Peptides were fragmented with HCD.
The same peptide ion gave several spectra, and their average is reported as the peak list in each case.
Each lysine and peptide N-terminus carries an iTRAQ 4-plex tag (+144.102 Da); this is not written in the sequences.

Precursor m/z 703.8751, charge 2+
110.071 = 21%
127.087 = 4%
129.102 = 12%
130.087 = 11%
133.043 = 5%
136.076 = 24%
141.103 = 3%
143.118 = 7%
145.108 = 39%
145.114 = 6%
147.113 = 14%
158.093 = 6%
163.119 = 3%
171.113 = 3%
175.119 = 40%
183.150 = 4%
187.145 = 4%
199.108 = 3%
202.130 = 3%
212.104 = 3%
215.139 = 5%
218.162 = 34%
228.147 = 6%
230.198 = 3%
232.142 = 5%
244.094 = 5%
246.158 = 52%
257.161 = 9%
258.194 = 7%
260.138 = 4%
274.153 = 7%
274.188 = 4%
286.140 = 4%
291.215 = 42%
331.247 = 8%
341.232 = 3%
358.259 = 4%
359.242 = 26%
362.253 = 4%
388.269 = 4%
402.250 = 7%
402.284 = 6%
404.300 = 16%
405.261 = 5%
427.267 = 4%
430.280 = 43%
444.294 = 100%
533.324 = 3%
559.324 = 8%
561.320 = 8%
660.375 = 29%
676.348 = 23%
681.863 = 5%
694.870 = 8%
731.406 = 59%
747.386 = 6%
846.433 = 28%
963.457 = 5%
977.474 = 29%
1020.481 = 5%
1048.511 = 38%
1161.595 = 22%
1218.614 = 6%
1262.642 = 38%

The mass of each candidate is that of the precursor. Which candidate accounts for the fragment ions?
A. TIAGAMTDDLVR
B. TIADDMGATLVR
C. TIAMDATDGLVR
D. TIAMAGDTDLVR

Choice C, TIAMDATDGLVR. Series b and y, matched ions: 9 for A, 9 for B, 18 for C and 11 for D.

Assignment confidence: 99%
Fragment assignments: internal GL-CO 143.12, cleaved tag 145.11, y1-NH3 158.09, internal GL 171.11, y1 175.12, a1 218.16, b1 246.16, y2-NH3 257.16, y2 274.19, internal DGL 286.14, a2 331.25, b2-H2O 341.23, b2 359.24, a3 402.28, y4-NH3 427.27, b3 430.28, y4 444.29, a4 533.32, y5 559.32, b4 561.32, y6 660.38, b5 676.35, parent-H2O²⁺ 694.87, y7 731.41, b6 747.39, y8 846.43, b8 963.46, y9 977.47, b9 1020.48, y10 1048.51, y11 1161.60